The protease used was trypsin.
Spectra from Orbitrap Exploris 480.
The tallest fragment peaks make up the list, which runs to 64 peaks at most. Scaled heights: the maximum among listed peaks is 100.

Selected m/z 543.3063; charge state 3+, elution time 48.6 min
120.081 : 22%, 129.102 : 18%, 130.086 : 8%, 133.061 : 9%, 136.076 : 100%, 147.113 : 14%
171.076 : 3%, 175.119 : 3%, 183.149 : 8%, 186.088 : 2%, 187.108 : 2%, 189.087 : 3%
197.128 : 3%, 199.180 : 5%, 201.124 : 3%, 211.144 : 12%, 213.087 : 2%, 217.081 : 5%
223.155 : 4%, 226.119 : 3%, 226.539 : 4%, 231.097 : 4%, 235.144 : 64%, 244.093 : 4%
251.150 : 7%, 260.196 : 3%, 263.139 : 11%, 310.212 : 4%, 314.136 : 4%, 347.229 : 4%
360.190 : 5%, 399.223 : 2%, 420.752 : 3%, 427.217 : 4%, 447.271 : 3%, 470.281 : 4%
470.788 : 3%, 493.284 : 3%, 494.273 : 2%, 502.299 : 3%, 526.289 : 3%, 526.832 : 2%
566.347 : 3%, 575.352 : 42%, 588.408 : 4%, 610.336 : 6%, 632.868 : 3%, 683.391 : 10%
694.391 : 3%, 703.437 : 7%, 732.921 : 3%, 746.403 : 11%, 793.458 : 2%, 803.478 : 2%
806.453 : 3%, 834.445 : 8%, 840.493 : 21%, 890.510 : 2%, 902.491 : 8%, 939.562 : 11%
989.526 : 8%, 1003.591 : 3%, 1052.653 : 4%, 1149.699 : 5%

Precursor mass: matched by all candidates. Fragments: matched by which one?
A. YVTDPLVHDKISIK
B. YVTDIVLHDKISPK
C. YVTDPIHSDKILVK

Result: A, YVTDPLVHDKISIK.

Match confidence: almost certain, 99%
Ions assigned: 129.102 (y1-H2O), 130.086 (y1-NH3), 136.076 (immonium Y), 147.113 (y1), 183.149 (internal-PL-CO), 189.087 (internal-TD-CO), 201.124 (internal-VT), 211.144 (internal-PL), 213.087 (internal-DP), 217.081 (internal-TD), 235.144 (a2), 260.196 (y2), 263.139 (b2), 310.212 (internal-PLV), 314.136 (internal-TDP), 347.229 (y3), 420.752 (y7²⁺), 427.217 (internal-TDPL), 447.271 (internal-PLVH), 470.281 (y8²⁺), 494.273 (internal-HDKI), 526.832 (y9²⁺), 566.347 (y10-H2O²⁺), 575.352 (y10²⁺), 588.408 (y5), 632.868 (y11²⁺), 683.391 (y12²⁺), 703.437 (y6), 732.921 (y13²⁺), 840.493 (y7), 939.562 (y8), 1052.653 (y9), 1149.699 (y10)